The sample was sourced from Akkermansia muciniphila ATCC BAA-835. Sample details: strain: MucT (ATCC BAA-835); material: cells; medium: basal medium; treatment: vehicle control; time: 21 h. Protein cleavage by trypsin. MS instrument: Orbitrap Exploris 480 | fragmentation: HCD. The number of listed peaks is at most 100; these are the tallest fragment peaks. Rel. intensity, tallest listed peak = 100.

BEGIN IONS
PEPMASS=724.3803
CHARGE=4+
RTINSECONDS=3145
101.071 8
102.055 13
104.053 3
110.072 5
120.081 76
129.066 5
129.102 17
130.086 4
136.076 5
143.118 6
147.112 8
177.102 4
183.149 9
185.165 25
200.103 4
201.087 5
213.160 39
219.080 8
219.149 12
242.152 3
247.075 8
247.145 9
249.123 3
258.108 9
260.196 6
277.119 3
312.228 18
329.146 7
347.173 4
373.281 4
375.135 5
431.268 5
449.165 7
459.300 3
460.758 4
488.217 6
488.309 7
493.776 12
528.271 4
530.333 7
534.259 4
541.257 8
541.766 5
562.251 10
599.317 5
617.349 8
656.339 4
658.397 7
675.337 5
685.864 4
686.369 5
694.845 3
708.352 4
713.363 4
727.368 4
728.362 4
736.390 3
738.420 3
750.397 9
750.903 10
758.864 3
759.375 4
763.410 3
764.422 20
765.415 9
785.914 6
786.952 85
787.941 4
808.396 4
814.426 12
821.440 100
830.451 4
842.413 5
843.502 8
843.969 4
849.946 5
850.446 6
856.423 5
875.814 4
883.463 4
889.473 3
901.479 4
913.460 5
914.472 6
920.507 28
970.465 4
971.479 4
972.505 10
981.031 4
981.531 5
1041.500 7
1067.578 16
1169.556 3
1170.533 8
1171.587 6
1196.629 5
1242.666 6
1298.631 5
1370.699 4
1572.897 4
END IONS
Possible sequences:
#1 VLVFAQGDAAKAAQEAGAEFVGFEDLIK - very strong, 99%
Modifications: none | Elemental formula: C132H204N32O41 | Calculated monoisotopic mass: 2893.4862 Da | Mass error: +2.0 ppm | Backbone bonds with an ion: 22 of 27 | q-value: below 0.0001 | Protein: Large ribosomal subunit protein uL1 (rplA, B2UQY5) | Taxon: Akkermansia muciniphila | Precursor neutral mass: 2893.492 Da
Peak identities:
y1+: 147.11
y2+: 260.20
y3+: 373.28
y4+: 488.31
y5+: 617.35
y6+: 764.42
y7+: 821.44
y8+: 920.51
y8++: 460.76
y9+: 1067.58
y10+: 1196.63
y21+++: 727.37
b2+: 213.16
b3+: 312.23
b4+: 459.30
b5+: 530.33
b6+: 658.40
b8+: 830.45
b9+: 901.48
b10+: 972.51
b15++: 750.40
b16++: 785.91
b17++: 814.43
b18++: 849.95
b19++: 914.47
y1-H2O+: 129.10
y1-NH3+: 130.09
b9-H2O+: 883.46
a2+: 185.17
AG internal: 129.07
AQ internal: 200.10
EA internal: 201.09
VF-CO internal: 219.15
VF internal: 247.15
EF-CO internal: 249.12
QE internal: 258.11
EF internal: 277.12
AQE internal: 329.15
FAQ internal: 347.17
LVFA internal: 431.27
GFED internal: 449.17
immonium Q: 101.07
immonium E: 102.06
immonium F: 120.08
b15++ isotope: 750.90
b18++ isotope: 850.45